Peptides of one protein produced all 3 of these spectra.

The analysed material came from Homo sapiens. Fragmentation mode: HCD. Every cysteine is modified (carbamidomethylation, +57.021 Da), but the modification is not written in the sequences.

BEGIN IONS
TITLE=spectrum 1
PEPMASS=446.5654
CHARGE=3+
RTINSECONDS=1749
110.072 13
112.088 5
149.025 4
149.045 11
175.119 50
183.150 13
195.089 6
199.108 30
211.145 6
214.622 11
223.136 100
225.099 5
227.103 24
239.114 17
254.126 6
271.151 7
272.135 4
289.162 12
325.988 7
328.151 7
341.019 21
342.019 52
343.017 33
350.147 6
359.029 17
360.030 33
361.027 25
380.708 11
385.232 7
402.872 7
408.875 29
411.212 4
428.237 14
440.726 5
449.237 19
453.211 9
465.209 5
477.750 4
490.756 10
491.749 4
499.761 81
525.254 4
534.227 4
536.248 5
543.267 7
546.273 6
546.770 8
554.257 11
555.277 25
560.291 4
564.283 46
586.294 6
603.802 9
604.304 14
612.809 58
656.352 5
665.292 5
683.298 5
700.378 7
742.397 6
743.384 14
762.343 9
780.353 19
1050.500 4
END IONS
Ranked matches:
1. LPETHSLDNRR 90%
Assigned peaks:
  110.072 Imm-H
  112.088 Imm-R-NH3
  175.119 y1
  183.150 a2
  199.108 internal-PE-CO
  211.145 b2
  214.622 y3-NH3^2+
  223.136 y3^2+
  225.099 internal-HS
  227.103 internal-PE
  239.114 internal-TH
  271.151 internal-NR
  272.135 y4-NH3^2+
  328.151 internal-PET
  380.708 y6^2+
  408.875 y10^3+
  428.237 y3-NH3
  440.726 y7-NH3^2+
  449.237 y7^2+
  453.211 internal-HSLD
  465.209 internal-PETH
  490.756 y8-H2O^2+
  499.761 y8^2+
  543.267 y4-NH3
  555.277 y9-H2O^2+
  560.291 y4
  564.283 y9^2+
  603.802 y10-H2O^2+
  612.809 y10^2+
  656.352 y5-NH3
  742.397 y6-H2O
  743.384 y6-NH3

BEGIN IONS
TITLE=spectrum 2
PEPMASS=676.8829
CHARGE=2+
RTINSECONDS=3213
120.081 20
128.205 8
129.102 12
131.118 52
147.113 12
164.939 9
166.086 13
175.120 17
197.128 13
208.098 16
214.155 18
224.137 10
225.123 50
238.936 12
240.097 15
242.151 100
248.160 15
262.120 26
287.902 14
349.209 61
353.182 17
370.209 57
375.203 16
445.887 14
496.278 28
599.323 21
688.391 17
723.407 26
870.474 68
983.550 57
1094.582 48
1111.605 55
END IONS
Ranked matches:
1. IQQIFNLFTTK 99%
Assigned peaks:
  120.081 Imm-F
  129.102 y1-H2O
  147.113 y1
  214.155 a2
  224.137 b2-H2O
  225.123 b2-NH3
  242.151 b2
  248.160 y2
  262.120 internal-FN
  349.209 y3
  353.182 b3-NH3
  370.209 b3
  375.203 internal-IFN
  496.278 y4
  723.407 y6
  870.474 y7
  983.550 y8
  1094.582 y9-NH3
  1111.605 y9

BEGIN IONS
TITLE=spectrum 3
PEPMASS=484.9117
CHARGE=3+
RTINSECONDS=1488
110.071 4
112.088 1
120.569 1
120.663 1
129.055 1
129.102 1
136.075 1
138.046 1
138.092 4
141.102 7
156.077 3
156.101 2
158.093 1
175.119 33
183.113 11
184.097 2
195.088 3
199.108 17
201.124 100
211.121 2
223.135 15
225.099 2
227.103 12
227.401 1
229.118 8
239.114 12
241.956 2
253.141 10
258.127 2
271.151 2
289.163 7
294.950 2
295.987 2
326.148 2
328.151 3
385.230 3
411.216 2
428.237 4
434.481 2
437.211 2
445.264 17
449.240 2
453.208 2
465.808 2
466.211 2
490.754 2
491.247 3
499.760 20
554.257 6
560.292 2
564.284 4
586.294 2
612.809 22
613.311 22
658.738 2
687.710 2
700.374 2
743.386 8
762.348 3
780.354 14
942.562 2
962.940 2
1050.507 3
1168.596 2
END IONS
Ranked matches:
1. DLPETHSLDNRR 99%
Assigned peaks:
  110.071 Imm-H
  112.088 Imm-R-NH3
  158.093 y1-NH3
  175.119 y1
  199.108 internal-PE-CO
  201.124 a2
  211.121 internal-TH-CO
  223.135 y3^2+
  225.099 internal-HS
  227.103 internal-PE
  229.118 b2
  239.114 internal-TH
  271.151 internal-NR
  326.148 internal-THS
  328.151 internal-PET
  428.237 y3-NH3
  445.264 y3
  449.240 y7^2+
  453.208 internal-HSLD
  490.754 y8-H2O^2+
  491.247 y8-NH3^2+
  499.760 y8^2+
  560.292 y4
  564.284 y9^2+
  612.809 y10^2+
  613.311 y10^2+ isotope
  743.386 y6-NH3
  762.348 b7-H2O
  780.354 b7

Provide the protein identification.
Interferon alpha-1/13 (IFNA1, P01562).

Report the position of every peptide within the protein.
DLPETHSLDNRR (25-36), LPETHSLDNRR (26-36), IQQIFNLFTTK (84-94).

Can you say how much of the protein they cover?
Coverage by residue: 23 of 189 (12%).